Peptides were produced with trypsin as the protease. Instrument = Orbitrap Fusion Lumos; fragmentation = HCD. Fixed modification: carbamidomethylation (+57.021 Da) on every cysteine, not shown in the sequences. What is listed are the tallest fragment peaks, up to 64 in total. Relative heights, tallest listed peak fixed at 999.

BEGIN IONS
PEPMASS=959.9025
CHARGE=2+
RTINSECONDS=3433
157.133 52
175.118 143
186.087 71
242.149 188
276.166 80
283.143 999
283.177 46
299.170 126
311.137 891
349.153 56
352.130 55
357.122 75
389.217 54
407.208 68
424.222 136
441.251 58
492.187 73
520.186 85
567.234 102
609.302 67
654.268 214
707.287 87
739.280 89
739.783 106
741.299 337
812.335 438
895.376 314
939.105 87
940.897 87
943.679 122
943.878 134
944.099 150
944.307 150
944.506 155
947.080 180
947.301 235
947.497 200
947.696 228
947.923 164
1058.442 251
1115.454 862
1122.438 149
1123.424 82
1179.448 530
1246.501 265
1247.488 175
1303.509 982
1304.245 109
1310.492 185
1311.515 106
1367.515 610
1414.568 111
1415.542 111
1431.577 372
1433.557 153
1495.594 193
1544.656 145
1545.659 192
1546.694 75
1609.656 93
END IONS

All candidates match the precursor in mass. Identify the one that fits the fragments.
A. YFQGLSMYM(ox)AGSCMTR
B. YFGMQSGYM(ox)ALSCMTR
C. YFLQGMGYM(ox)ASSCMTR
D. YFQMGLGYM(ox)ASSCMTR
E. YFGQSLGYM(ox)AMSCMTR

It's C: YFLQGMGYM(ox)ASSCMTR. Looking at matched b and y ions, we get 8 for A, 6 for B, 15 for C, 10 for D and 6 for E.

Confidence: near certain, 99%
Peak identities: a_2 283.143 | y_12-CH4SO 1303.509 | b_2 311.137 | y_10-CH4SO 1115.454 | y_12 1367.515 | y_10 1179.448 | y_7 812.335 | y_13-CH4SO 1431.577 | y_6 741.299 | y_8-CH4SO 895.376 | y_11-CH4SO 1246.501 | y_9-CH4SO 1058.442 | y_5 654.268 | y_13 1495.594 | y_14-CH4SO 13C 1545.659 | internal LQ 242.149 | y_11 1310.492 | y_9 1122.438 | y_14-CH4SO 1544.656 | y_1 175.118 | b_3 424.222 | internal LQG 299.170 | y_13-NH3++ 739.783 | y_4 567.234 | y_13-H2O++ 739.280 | y_2 276.166 | internal QG 186.087 | y_3 407.208 | b_5 609.302 | internal MGY 352.130 | internal FLQ 389.217